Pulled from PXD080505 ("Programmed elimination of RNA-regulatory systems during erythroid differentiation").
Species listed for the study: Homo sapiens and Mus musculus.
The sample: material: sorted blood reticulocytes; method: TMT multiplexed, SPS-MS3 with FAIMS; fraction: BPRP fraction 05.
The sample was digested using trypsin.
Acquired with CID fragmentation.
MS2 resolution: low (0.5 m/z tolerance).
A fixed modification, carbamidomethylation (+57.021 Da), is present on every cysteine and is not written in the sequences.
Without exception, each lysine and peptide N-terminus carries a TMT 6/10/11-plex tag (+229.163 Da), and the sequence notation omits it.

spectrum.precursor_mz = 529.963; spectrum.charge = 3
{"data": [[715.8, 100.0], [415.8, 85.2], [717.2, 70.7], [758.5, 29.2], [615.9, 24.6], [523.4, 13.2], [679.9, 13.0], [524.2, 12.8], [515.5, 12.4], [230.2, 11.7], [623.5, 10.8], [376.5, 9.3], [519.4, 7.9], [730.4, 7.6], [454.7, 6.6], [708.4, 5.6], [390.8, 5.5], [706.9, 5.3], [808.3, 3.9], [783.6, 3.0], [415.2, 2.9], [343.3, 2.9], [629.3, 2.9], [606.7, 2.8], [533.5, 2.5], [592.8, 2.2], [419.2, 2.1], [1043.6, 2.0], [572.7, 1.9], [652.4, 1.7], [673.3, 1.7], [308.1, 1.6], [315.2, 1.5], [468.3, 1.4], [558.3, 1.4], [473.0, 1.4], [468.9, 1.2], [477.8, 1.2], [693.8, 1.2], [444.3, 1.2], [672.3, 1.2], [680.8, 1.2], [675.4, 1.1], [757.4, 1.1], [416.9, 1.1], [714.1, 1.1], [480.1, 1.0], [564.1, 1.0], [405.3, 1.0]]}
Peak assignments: 523.4 y(2)+; 808.3 y(5)+; 623.5 y(9)++; 343.3 b(1)+; 629.3 b(4)+; 390.8 b(5)++; 419.2 b(6)++; 533.5 b(8)++; 606.7 b(9)++; 376.5 y(1)+ or y(4)++
Rank 1: LTNAEGVEFK + a sodium ion in place of a proton (+21.982 Da) (site open) (prob. 90%)
Precursor neutral mass: 1586.867 Da